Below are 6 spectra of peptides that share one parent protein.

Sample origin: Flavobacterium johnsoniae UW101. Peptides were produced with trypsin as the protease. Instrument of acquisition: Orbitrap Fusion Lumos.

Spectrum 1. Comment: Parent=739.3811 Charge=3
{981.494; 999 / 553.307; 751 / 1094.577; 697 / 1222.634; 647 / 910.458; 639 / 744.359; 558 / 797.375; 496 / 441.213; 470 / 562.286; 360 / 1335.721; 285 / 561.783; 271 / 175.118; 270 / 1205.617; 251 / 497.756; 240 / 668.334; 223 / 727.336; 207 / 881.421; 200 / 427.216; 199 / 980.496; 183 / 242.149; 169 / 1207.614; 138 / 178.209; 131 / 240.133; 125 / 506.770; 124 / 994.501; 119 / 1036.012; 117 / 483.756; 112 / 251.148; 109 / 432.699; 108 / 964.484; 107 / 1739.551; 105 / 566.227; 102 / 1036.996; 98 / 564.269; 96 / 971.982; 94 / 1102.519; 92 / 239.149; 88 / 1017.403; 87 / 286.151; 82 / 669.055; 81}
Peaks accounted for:
175.118,y(1)
553.307,y(4)
668.334,y(5)
797.375,y(6)
910.458,y(7)
981.494,y(8)
1094.577,y(9)
1222.634,y(10)
1335.721,y(11)
980.496,y(17)^2
744.359,b(7)
881.421,b(8)
441.213,b(8)^2
994.501,b(9)
497.756,b(9)^2
561.783,b(10)^2
1205.617,y(10)-17
971.982,y(17)-17^2
1036.012,y(18)-17^2
239.149,b(2)-18
240.133,b(2)-17
727.336,b(7)-17
432.699,b(8)-17^2
242.149,internal-LQ
251.148,internal-HL
562.286,b(10)^2 iso1
Top hit: KQNNSTAHLQLAIEDSYKR (confidence 99%)

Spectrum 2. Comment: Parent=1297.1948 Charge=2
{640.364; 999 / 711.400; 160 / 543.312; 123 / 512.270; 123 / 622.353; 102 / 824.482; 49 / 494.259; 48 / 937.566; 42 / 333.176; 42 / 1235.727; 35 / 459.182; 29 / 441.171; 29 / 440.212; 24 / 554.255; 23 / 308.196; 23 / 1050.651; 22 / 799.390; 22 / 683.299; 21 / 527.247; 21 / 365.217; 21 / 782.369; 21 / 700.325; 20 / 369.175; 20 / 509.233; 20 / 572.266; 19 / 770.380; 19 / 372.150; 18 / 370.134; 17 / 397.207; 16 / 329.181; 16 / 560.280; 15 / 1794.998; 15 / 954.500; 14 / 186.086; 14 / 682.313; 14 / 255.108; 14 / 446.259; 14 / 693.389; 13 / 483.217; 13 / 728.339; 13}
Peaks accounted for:
333.176,y(3)
446.259,y(4)
543.312,y(5)
640.364,y(6)
711.400,y(7)
824.482,y(8)
937.566,y(9)
1050.651,y(10)
1235.727,y(12)
1794.998,y(17)
372.150,b(4)
459.182,b(5)
572.266,b(6)
700.325,b(7)
799.390,b(8)
622.353,y(6)-18
693.389,y(7)-18
441.171,b(5)-18
554.255,b(6)-18
682.313,b(7)-18
683.299,b(7)-17
782.369,b(8)-17
186.086,internal-AN
308.196,internal-PPL
329.181,internal-SIQ
365.217,internal-PPLG
397.207,internal-PLGE
494.259,internal-PPLGE
Top hit: ADANSIQVFANNLGQLLLAPPLGEK (confidence 99%)

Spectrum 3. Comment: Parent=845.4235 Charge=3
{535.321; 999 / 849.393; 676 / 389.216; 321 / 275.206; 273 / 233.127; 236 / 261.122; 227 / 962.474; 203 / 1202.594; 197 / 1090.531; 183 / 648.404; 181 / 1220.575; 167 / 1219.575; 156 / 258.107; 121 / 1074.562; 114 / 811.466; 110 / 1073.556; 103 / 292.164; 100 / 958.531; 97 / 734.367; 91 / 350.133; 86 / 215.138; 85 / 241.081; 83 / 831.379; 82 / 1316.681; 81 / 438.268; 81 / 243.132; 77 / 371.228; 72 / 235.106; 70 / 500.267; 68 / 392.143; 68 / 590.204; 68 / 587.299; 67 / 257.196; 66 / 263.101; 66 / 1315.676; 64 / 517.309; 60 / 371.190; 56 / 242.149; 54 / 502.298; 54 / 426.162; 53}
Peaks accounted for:
275.206,y(2)
438.268,y(3)
535.321,y(4)
648.404,y(5)
811.466,y(6)
958.531,y(7)
1073.556,y(8)
1202.594,y(9)
1315.676,y(10)
371.228,b(3)
500.267,b(4)
587.299,b(5)
734.367,b(6)
849.393,b(7)
962.474,b(8)
1090.531,b(9)
1219.575,b(10)
257.196,y(2)-18
517.309,y(4)-18
831.379,b(7)-18
215.138,internal-IE-28
233.127,internal-PY-28
235.106,internal-SF
242.149,internal-LQ
243.132,internal-IE
258.107,internal-QE
261.122,internal-PY
263.101,internal-FD
292.164,internal-YK
350.133,internal-SFD
371.190,internal-LQE
389.216,internal-PYK
392.143,internal-EDF
426.162,internal-DFY
502.298,internal-LPYK
1074.562,y(8) iso1
1220.575,b(10) iso1
1316.681,y(10) iso1
Top hit: KIEESFDLQEIEDFYLPYKK (confidence 99%)

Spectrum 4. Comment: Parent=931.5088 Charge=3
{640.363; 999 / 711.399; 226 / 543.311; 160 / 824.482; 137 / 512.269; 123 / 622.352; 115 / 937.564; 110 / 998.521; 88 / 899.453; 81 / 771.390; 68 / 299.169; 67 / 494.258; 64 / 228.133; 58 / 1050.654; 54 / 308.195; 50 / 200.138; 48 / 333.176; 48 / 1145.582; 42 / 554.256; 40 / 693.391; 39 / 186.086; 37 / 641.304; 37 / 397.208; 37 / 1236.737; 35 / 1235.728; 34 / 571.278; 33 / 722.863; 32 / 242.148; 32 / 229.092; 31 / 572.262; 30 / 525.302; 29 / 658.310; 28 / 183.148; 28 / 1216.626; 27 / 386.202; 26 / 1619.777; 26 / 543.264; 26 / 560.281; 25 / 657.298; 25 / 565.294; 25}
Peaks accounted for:
333.176,y(3)
543.311,y(5)
640.363,y(6)
711.399,y(7)
824.482,y(8)
937.564,y(9)
1050.654,y(10)
1235.728,y(12)
200.138,b(2)
386.202,b(4)
571.278,b(6)
658.310,b(7)
771.390,b(8)
899.453,b(9)
998.521,b(10)
1145.582,b(11)
1216.626,b(12)
722.863,b(14)^2
525.302,y(5)-18
622.352,y(6)-18
693.391,y(7)-18
554.256,b(6)-17
186.086,internal-AN
228.133,internal-QV
229.092,internal-NN
242.148,internal-IQ
299.169,internal-LGQ
308.195,internal-PPL
397.208,internal-PLGE
494.258,internal-PPLGE
1236.737,y(12) iso1
Top hit: AKADANSIQVFANNLGQLLLAPPLGEK (confidence 99%)

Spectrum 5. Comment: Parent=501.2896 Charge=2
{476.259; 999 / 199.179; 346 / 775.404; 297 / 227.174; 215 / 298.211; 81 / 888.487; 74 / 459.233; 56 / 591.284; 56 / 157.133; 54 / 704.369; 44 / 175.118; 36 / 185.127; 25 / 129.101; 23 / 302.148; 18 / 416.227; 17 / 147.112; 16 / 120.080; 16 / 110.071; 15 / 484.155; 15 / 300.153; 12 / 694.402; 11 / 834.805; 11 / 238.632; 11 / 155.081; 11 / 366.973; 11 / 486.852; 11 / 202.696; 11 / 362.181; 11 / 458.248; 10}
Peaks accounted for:
175.118,y(1)
476.259,y(4)
238.632,y(4)^2
591.284,y(5)
704.369,y(6)
775.404,y(7)
888.487,y(8)
227.174,b(2)
298.211,b(3)
362.181,y(3)-17
458.248,y(4)-18
459.233,y(4)-17
199.179,a(2)
155.081,internal-PG
157.133,internal-LA-28
185.127,internal-LA
300.153,internal-AID
302.148,internal-PGF
120.080,imm F
Top hit: ILAIDPGFR (confidence 99%)

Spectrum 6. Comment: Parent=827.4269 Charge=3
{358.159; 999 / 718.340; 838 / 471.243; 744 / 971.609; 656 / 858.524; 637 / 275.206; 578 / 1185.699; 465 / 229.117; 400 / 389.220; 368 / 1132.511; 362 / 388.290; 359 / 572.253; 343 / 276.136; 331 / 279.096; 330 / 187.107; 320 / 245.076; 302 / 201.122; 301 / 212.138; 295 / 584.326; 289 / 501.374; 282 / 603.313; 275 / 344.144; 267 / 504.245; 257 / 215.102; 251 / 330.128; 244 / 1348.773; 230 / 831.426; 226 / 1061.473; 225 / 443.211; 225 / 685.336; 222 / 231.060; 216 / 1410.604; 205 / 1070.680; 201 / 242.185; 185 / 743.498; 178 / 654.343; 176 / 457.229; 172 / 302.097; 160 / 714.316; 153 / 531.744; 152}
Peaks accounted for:
275.206,y(2)
388.290,y(3)
501.374,y(4)
743.498,y(6)
858.524,y(7)
971.609,y(8)
1070.680,y(9)
1185.699,y(10)
1348.773,y(11)
276.136,b(2)
389.220,b(3)
504.245,b(4)
603.313,b(5)
718.340,b(6)
831.426,b(7)
1061.473,b(9)
1132.511,b(10)
1410.604,b(12)
212.138,b(2)-64
654.343,b(6)-64
187.107,internal-DV-28
201.122,internal-ID-28
215.102,internal-DV
229.117,internal-ID
231.060,internal-DD
242.185,internal-KI
245.076,internal-DE
279.096,internal-YD
302.097,internal-DDA
330.128,internal-DVD
344.144,internal-DID
358.159,internal-IDE
443.211,internal-IDVD
457.229,internal-VIDE
471.243,internal-IDEI
Top hit: M(ox)KIDVDIDDAYDVIDEIIIKK (confidence 99%)

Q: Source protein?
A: RNA binding S1 domain protein (Fjoh_1021, A5FL63).

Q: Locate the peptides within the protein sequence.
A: KIEESFDLQEIEDFYLPYKK (87-106), MKIDVDIDDAYDVIDEIIIKK (234-254), KQNNSTAHLQLAIEDSYKR (254-272), AKADANSIQVFANNLGQLLLAPPLGEK (288-314), ADANSIQVFANNLGQLLLAPPLGEK (290-314), ILAIDPGFR (316-324).

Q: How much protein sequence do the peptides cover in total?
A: That is 95 of 707 residues, so 13%.